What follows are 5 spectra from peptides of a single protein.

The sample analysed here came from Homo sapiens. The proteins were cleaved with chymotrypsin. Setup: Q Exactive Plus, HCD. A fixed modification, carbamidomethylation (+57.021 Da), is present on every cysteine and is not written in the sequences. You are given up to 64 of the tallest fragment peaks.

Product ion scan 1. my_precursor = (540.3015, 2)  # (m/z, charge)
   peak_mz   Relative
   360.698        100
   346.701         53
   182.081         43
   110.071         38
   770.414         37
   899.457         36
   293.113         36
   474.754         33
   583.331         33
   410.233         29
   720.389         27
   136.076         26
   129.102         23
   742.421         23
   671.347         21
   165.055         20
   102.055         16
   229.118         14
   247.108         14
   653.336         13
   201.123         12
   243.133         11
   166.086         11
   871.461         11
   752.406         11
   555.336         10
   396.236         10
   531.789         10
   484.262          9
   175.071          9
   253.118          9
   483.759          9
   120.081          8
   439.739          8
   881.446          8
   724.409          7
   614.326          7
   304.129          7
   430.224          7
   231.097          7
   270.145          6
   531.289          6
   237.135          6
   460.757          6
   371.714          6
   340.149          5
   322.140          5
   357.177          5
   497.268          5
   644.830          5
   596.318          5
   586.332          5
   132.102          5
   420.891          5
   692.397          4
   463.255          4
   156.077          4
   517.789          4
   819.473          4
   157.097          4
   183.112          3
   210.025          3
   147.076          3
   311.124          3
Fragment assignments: imm. E = 102.055 | imm. H = 110.071 | y1 = 132.102 | y2-H2O = 243.133 | b6^2+ = 360.698 | b7^2+ = 410.233 | b8^2+ = 474.754 | b4 = 484.262 | y4 = 497.268 | precursor-NH3^2+ = 531.789 | a5 = 555.336 | b5 = 583.331 | a6 = 692.397 | b6 = 720.389
Likeliest peptide: ARQQVHVEL
Estimated confidence: confident
Runners-up: none in contention
Likely co-fragmented peptide: EGTRAVGVEY, 2+, precursor 540.77. Ions: y1 = 182.081 | y2 = 311.124 | b6 = 614.326 | b7 = 671.347 | b8 = 770.414 | b9 = 899.457

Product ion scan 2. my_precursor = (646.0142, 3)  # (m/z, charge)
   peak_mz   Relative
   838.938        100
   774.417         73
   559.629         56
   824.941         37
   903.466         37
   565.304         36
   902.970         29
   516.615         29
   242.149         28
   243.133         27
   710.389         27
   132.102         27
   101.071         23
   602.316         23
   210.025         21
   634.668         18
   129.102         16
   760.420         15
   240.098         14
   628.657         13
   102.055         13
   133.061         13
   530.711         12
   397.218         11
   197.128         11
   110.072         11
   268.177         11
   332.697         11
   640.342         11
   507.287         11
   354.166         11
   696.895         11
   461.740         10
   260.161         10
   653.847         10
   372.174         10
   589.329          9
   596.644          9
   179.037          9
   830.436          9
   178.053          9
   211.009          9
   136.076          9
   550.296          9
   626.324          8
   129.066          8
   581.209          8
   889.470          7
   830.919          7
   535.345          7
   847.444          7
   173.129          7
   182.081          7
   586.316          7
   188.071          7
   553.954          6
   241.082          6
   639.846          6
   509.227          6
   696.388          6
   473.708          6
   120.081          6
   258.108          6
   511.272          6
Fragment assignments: imm. Q = 101.071 | imm. E = 102.055 | imm. H = 110.072 | y1 = 132.102 | y2-H2O = 242.149 | y2-NH3 = 243.133 | y2 = 260.161 | b4^2+ = 268.177 | b5^2+ = 332.697 | y3-NH3 = 372.174 | b6^2+ = 397.218 | b7^2+ = 461.740 | b8^2+ = 511.272 | b4 = 535.345 | b9^2+ = 589.329 | precursor-NH3^3+ = 640.342 | b10^2+ = 653.847 | b11^2+ = 710.389 | b12^2+ = 774.417 | b13^2+ = 838.938 | b14^2+ = 902.970 | b14^2+ isotope = 903.466
Likeliest peptide: RKIHEEEVRELQEQL
Estimated confidence: confident
Runners-up: none in contention

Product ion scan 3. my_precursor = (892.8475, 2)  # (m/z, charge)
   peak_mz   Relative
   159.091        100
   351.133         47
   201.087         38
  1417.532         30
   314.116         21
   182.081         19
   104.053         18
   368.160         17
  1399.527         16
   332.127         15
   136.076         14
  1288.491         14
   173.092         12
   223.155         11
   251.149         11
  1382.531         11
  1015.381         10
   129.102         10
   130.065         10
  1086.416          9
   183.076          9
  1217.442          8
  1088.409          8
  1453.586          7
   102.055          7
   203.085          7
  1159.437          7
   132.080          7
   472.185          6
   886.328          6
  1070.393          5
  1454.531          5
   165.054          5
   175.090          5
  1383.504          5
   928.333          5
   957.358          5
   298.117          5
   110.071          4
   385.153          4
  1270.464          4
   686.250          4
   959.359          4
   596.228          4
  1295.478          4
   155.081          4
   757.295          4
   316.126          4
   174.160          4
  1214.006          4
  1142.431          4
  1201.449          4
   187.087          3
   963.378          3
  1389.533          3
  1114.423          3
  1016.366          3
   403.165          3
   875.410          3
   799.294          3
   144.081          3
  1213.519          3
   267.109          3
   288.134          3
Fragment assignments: a1 = 102.055 | imm. M = 104.053 | imm. H = 110.071 | imm. Y = 136.076 | imm. W = 159.091 | a2 = 173.092 | int. AM-CO = 175.090 | y1 = 182.081 | b2-H2O = 183.076 | b2 = 201.087 | int. AM = 203.085 | int. HE = 267.109 | int. EW-CO = 288.134 | int. EW-H2O = 298.117 | b3-H2O = 314.116 | int. EW = 316.126 | b3 = 332.127 | y2 = 368.160 | b4-H2O = 385.153 | b4 = 403.165 | b5-H2O = 472.185 | y9-NH3^2+ = 596.228 | y7 = 963.378 | b10-H2O = 1070.393 | b10 = 1088.409 | b11-NH3 = 1142.431 | b12 = 1288.491 | y11 = 1382.531 | a13 = 1389.533 | b13-H2O = 1399.527 | b13 = 1417.532
Likeliest peptide: EAMASSNMHEAEEWY
Estimated confidence: confident
Runners-up: none in contention

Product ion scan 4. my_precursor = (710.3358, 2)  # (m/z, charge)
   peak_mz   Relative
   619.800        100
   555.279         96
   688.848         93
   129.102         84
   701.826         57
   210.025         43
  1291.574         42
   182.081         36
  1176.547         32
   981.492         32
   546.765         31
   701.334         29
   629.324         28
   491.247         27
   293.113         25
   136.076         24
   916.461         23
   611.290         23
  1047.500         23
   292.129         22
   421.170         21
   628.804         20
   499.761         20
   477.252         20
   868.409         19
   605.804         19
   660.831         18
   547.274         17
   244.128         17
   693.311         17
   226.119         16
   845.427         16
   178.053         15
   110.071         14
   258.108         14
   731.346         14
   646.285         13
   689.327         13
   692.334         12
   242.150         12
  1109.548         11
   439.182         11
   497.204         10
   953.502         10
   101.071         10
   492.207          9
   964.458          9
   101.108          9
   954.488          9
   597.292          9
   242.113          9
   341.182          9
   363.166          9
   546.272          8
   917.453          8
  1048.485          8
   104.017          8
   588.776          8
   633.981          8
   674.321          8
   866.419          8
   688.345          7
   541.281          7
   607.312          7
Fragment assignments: imm. Q = 101.071 | a1 = 101.108 | imm. H = 110.071 | imm. Y = 136.076 | y1 = 182.081 | b2-H2O = 226.119 | int. LQ = 242.150 | b2 = 244.128 | int. QE = 258.108 | y2-H2O = 293.113 | y3-H2O = 421.170 | y3 = 439.182 | b8^2+ = 491.247 | b9-H2O^2+ = 546.272 | b9-NH3^2+ = 546.765 | b9^2+ = 555.279 | y9^2+ = 588.776 | b10-NH3^2+ = 611.290 | b10^2+ = 619.800 | y10^2+ = 646.285 | y5 = 689.327 | precursor-H2O^2+ = 701.334 | precursor-NH3^2+ = 701.826 | b6 = 731.346 | y6 = 845.427 | b7 = 868.409 | y7 = 916.461 | a8 = 953.502 | b8-NH3 = 964.458 | b8 = 981.492 | y8 = 1047.500 | b9 = 1109.548 | y9 = 1176.547 | y10 = 1291.574
Likeliest peptide: KDEMARHLQEY
Estimated confidence: confident
Runners-up: none in contention

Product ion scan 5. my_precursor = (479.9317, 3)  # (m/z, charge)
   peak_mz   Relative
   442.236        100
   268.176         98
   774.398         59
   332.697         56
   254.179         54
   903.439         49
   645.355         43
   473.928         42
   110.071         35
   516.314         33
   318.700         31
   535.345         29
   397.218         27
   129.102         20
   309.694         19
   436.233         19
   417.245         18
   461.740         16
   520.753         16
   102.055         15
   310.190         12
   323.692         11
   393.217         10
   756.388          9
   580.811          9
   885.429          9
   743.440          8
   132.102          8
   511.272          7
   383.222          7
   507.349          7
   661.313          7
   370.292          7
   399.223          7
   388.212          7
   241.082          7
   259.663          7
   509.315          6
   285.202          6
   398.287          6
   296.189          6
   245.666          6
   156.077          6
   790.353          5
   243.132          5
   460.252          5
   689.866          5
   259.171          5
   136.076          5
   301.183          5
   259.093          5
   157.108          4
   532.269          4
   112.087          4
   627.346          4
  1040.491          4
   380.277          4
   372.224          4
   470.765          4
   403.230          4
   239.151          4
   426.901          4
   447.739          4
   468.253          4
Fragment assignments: imm. E = 102.055 | imm. H = 110.071 | imm. R-NH3 = 112.087 | y1 = 132.102 | int. EE-H2O = 241.082 | y2-H2O = 243.132 | int. EE = 259.093 | b4-H2O^2+ = 259.171 | b4-NH3^2+ = 259.663 | b4^2+ = 268.176 | b2 = 285.202 | b5-H2O^2+ = 323.692 | b5^2+ = 332.697 | a3 = 370.292 | b3-H2O = 380.277 | b6-H2O^2+ = 388.212 | b6^2+ = 397.218 | b3 = 398.287 | y3 = 417.245 | b7^2+ = 461.740 | precursor-H2O^3+ = 473.928 | a4 = 507.349 | b8^2+ = 511.272 | y4 = 516.314 | y8^2+ = 520.753 | b4 = 535.345 | b9-NH3^2+ = 580.811 | y5-H2O = 627.346 | y5 = 645.355 | y6-H2O = 756.388 | y6 = 774.398 | y7-H2O = 885.429 | y7 = 903.439 | y8 = 1040.491
Likeliest peptide: RKIHEEEVREL
Estimated confidence: confident
Runners-up: none in contention

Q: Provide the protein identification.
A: Glial fibrillary acidic protein (GFAP, P14136).

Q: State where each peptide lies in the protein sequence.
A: RKIHEEEVREL (201-211), RKIHEEEVRELQEQL (201-215), ARQQVHVEL (216-224), EAMASSNMHEAEEWY (243-257), KDEMARHLQEY (339-349).

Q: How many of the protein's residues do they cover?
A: The protein has 432 residues and they cover 50 of them (12%).